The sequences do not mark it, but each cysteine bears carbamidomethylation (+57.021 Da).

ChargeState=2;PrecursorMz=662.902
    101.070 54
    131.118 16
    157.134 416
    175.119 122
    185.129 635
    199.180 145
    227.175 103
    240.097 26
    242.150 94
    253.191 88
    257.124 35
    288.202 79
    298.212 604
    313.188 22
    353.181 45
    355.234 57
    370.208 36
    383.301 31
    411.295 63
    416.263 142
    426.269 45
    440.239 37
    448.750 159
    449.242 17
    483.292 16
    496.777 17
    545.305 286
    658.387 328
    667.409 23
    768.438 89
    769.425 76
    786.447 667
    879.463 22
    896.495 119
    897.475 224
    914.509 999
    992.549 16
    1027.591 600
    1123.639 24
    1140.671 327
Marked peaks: 101.070 is Q immonium; 157.134 is a2+; 175.119 is y1+; 185.129 is b2+; 199.180 is internal IL-CO; 227.175 is internal IL; 242.150 is internal LQ; 257.124 is internal QQ; 288.202 is y2+; 298.212 is b3+; 355.234 is internal LLQ; 370.208 is internal LQQ; 383.301 is a4+; 411.295 is b4+; 416.263 is y3+; 448.750 is y7-H2O++; 449.242 is y7-NH3++; 483.292 is internal LLQQ; 545.305 is y4+; 658.387 is y5+; 667.409 is b6+; 768.438 is y6-H2O+; 769.425 is y6-NH3+; 786.447 is y6+; 896.495 is y7-H2O+; 897.475 is y7-NH3+; 914.509 is y7+; 1027.591 is y8+; 1123.639 is y9-NH3+; 1140.671 is y9+
Call: AILLQQIEQLR, probability 99%
Elemental formula: C59H105N17O17 | Calculated monoisotopic mass: 1323.7874 Da | Intensity explained: 95% | Backbone bonds with an ion: 9 of 10 | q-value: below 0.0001 | Protein: Uncharacterized protein (SMACR_05390, A0A8S8ZME5) | Species: Sordaria macrospora | Precursor neutral mass: 1323.789 Da

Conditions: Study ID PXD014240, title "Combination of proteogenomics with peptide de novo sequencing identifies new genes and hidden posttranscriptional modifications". The sample under study is from Sordaria macrospora. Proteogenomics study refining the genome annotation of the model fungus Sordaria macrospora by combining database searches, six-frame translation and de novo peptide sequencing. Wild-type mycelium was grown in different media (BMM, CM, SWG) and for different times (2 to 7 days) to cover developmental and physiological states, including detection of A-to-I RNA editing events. Experimental condition: strain: R19027 (wild type); genotype: wild type; genome: PRJNA391581; material: mycelium; time: 7 days; medium: BMM liquid medium; method: trypsin digestion, pH 8. Cleaved with trypsin.